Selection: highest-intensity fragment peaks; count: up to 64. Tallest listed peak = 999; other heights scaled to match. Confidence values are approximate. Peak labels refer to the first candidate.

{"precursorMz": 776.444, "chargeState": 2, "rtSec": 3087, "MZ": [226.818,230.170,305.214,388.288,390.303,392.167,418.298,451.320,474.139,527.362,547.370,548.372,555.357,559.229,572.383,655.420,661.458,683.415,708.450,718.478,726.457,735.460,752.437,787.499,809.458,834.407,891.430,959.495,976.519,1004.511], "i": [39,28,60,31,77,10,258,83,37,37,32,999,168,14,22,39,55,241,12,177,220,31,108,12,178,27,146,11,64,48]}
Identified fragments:
  548.372 y2
  418.298 b1
  683.415 b3
  718.478 y4
  555.357 b2
  891.430 b5
  451.320 y1
  390.303 a1
  976.519 a6
  305.214 cleaved tag
  661.458 y3
  1004.511 b6
  655.420 a3
  527.362 a2
  474.139 internal HQC[Trioxidation]G
  834.407 b4
Suggested sequence: [TMTpro]-LHQC[Trioxidation]GLPK[TMTpro] - 90%
Formula: C55[13C]14H116N14[15N]4O19S
Monoisotopic mass: 1550.8736 Da
Cleavages seen: 7 of 7
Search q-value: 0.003
Measured neutral mass: 1550.873 Da
Order taken from the database: none

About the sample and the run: The proteins were cleaved with trypsin. Instrument: Orbitrap Fusion Lumos.